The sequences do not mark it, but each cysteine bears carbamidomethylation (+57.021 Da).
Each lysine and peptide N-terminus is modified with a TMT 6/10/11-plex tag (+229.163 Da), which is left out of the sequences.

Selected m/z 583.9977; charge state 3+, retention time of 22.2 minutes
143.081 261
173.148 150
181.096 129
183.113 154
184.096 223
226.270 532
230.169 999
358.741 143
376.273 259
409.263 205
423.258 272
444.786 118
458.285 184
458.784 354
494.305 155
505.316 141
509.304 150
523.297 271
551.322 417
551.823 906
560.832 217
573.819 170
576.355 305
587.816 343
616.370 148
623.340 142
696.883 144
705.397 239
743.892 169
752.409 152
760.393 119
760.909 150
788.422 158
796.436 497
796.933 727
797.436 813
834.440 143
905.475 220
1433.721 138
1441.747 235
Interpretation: EKEAEEAEK 0.99
Elemental formula: C67[13C]12H131N14[15N]3O26
Matched intensity: 34%
Backbone bonds with an ion: 7 of 8
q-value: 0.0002
Protein's organism: Homo sapiens
Precursor neutral mass: 1748.971 Da
Order not fixed by the main ion series: E1-K2
Explained peaks:
mz,ion
230.169,whole tag
358.741,b2++
376.273,y1
423.258,b3++
458.784,b4++
505.316,y2
523.297,b5++
576.355,y3
587.816,b6++
623.340,b7++
705.397,y4
834.440,y5
905.475,y6

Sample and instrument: The sample originates from Homo sapiens. Recorded for this sample: strain: SaOS-2; material: osteosarcoma cells; tmt mix: MST4 overexpression and empty vector control, three replicates each. Protein digestion was performed with trypsin. Note that the data were acquired on Orbitrap Fusion with HCD fragmentation.